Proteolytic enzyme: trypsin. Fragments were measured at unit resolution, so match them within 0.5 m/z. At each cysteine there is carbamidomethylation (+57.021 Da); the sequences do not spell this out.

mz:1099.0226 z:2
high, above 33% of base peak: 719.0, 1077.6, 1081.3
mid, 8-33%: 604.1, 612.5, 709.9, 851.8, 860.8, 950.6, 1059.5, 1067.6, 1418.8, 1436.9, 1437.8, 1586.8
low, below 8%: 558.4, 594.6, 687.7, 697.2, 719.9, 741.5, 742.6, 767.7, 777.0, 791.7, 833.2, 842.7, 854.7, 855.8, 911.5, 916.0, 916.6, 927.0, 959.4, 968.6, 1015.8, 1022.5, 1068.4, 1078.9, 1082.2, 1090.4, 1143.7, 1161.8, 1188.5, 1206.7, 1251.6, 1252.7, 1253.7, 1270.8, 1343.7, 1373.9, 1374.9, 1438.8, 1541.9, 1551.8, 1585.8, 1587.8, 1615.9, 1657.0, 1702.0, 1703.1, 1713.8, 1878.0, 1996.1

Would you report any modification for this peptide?
Reportable modification: yes; a heavy SILAC label on R12, a heavy SILAC label on K17 and a heavy SILAC label on R18.

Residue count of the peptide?
Peptide length = 18 residues.

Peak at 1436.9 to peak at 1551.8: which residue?
Taking the difference yields 114.9, in agreement with aspartate (D), residue mass 115.0.

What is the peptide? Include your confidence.
MMSQPADTEEGR[Label:13C(6)15N(4)]IEQYK[Label:13C(6)15N(2)]R[Label:13C(6)15N(4)], probability 99%

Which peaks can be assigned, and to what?
558.4 = b5-NH3, 604.1 = y9²⁺, 612.5 = y4, 709.9 = y11-H2O²⁺, 719.0 = y11²⁺, 741.5 = y5, 851.8 = y14-H2O²⁺, 854.7 = y6, 855.8 = y6 M+1, 860.8 = y14²⁺, 1077.6 = y8, 1206.7 = y9, 1343.7 = b12, 1418.8 = y11-H2O, 1436.9 = y11, 1437.8 = y11 M+1, 1551.8 = y12, 1585.8 = b14, 1702.0 = y14-H2O, 1713.8 = b15, 1996.1 = b17-NH3

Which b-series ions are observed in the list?
b12, b14 and b15.